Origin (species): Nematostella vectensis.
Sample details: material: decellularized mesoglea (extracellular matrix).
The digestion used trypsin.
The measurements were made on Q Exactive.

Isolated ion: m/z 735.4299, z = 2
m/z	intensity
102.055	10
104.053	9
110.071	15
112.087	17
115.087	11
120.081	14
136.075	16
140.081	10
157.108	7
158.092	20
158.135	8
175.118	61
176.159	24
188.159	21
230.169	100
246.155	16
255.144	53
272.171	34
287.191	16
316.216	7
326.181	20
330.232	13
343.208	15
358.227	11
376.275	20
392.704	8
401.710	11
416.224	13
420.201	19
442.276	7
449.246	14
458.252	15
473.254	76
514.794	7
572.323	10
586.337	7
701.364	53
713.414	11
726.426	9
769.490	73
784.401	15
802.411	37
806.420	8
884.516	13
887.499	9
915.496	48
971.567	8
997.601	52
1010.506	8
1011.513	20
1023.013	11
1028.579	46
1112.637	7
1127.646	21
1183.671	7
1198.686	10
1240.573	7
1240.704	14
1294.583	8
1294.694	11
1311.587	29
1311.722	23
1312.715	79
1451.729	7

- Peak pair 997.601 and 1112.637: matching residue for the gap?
  The residue mass of aspartate (D) is 115.027, which matches the gap of 115.036.

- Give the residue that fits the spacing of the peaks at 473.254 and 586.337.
  Gap of 113.083 observed, consistent with residue mass 113.084 for leucine or isoleucine (L/I).

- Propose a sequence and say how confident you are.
  [TMT6plex]-GADIDTLLVAPR
Conf.: 0.99

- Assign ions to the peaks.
  112.087 imm R-NH3, 157.108 y1-H2O, 158.092 y1-NH3, 175.118 y1, 230.169 cleaved tag, 255.144 y2-NH3, 272.171 y2, 287.191 b1, 326.181 y3-NH3, 330.232 a2, 343.208 y3, 358.227 b2, 442.276 y4, 473.254 b3, 586.337 b4, 701.364 b5, 726.426 p-H2O(2+), 769.490 y7, 784.401 b6-H2O, 802.411 b6, 884.516 y8, 887.499 a7, 915.496 b7, 997.601 y9, 1028.579 b8, 1112.637 y10, 1127.646 b9, 1183.671 y11, 1198.686 b10

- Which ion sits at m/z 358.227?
  m/z: 358.227 | Ion: b2 | Description: the first 2 residues (GA), charge 1+